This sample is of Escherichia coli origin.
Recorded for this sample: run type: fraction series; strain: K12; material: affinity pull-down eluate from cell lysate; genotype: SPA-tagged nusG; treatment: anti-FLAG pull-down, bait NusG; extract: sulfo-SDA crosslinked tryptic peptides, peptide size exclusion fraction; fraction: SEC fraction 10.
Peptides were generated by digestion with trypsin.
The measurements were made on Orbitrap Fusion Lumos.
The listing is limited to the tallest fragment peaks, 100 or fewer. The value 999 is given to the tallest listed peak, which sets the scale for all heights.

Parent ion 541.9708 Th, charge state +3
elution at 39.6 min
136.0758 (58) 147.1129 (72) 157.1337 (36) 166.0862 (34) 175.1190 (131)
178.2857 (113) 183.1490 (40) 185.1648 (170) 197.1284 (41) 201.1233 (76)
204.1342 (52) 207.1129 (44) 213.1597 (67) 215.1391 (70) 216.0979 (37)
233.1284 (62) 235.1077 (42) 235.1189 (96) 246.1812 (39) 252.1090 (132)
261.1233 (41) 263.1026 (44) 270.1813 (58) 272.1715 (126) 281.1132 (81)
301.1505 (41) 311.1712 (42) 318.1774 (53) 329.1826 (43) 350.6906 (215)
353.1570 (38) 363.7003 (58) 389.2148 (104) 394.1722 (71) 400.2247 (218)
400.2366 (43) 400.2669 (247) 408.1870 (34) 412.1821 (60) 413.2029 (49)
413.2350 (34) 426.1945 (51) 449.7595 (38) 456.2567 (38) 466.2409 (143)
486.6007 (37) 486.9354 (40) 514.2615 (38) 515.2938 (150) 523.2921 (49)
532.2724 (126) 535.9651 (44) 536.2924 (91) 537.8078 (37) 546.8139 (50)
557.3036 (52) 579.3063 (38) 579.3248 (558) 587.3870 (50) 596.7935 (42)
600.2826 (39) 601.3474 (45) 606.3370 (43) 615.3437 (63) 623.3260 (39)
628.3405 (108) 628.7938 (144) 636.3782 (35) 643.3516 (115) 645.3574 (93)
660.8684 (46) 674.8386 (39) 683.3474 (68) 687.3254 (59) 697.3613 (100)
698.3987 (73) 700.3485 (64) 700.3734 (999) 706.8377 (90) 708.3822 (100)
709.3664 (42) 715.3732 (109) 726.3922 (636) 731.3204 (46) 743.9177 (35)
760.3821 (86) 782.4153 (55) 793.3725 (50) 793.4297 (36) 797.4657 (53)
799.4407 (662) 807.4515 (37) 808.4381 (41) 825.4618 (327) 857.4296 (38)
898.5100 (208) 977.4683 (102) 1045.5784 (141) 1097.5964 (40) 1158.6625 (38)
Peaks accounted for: y1 +R at 175.12, y2 +P at 272.17, y3 +K at 400.27, y4 +D at 515.29, y5 +Q at 643.35, y6 +G at 700.37, y6++ at 350.69, y7 +V at 799.44, y7++ at 400.22, y8 +V at 898.51, y8++ at 449.76, y9 +F at 1045.58, y9++ at 523.29, y10 +L at 1158.66, y11++ +L at 636.38, y13++ +NT at 743.92, b2 +HN at 252.11, b3 +T at 353.16, b4 +L at 466.24, b5 +L at 579.32, b6 +F at 726.39, b6++ at 363.70, b7 +V at 825.46, b7++ at 413.24, y6-NH3 at 683.35, y7-NH3 at 782.42, b6-H2O at 708.38, b6-NH3 at 709.37, b7-H2O at 807.45, b7-NH3 at 808.44, a6 at 698.40, a7 at 797.47, parent-H2O+++ at 535.97, parent-NH3+++ at 536.29, int(TL-H2O) at 197.13, int(TL) at 215.14, int(NT) at 216.10, int(NTL-H2O) at 311.17, int(NTL) at 329.18
Sequence: HNTLLFVVGQDKPR
Assignment confidence: almost certain
Modified residues: none
Matched intensity: 62%
Protein match: Lipopolysaccharide glucosyltransferase WaaG (waaG, P25740)
Position in protein: 227-240
Organism: Escherichia coli
Precursor neutral mass: 1622.891 Da